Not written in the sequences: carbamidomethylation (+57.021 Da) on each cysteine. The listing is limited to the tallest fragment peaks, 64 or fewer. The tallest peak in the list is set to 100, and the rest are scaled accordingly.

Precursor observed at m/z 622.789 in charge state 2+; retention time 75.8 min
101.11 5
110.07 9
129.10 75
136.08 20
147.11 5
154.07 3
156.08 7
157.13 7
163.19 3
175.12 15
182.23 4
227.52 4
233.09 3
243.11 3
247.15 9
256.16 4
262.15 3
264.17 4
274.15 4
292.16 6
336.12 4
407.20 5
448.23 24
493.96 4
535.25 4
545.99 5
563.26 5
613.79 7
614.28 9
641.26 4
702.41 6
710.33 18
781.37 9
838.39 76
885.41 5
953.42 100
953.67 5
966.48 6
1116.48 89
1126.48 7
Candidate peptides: {"KYDGAFDCLR": 0.99}
PTMs: only the fixed ones
Calculated monoisotopic mass: 1243.5656 Da
Organism: Saccharomyces cerevisiae
Precursor neutral mass: 1243.563 Da
Interpreted peaks:
101.11 5 a1
110.07 9 unassigned
129.10 75 unassigned
136.08 20 immonium Y
147.11 5 unassigned
154.07 3 unassigned
156.08 7 unassigned
157.13 7 unassigned
163.19 3 unassigned
175.12 15 y1
182.23 4 unassigned
227.52 4 unassigned
233.09 3 unassigned
243.11 3 unassigned
247.15 9 unassigned
256.16 4 unassigned
262.15 3 unassigned
264.17 4 a2
274.15 4 b2-H2O
292.16 6 b2
336.12 4 internal YDG
407.20 5 b3
448.23 24 y3
493.96 4 unassigned
535.25 4 b5
545.99 5 unassigned
563.26 5 y4
613.79 7 p-H2O++
614.28 9 p-NH3++
641.26 4 unassigned
702.41 6 unassigned
710.33 18 y5
781.37 9 y6
838.39 76 y7
885.41 5 unassigned
953.42 100 y8
953.67 5 unassigned
966.48 6 unassigned
1116.48 89 y9
1126.48 7 unassigned

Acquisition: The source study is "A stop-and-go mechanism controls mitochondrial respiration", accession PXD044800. Source species: Saccharomyces cerevisiae. Conditions of this sample: material: mitochondria. The peptides come from proteins digested with trypsin. Instrument of acquisition: Orbitrap Exploris 480.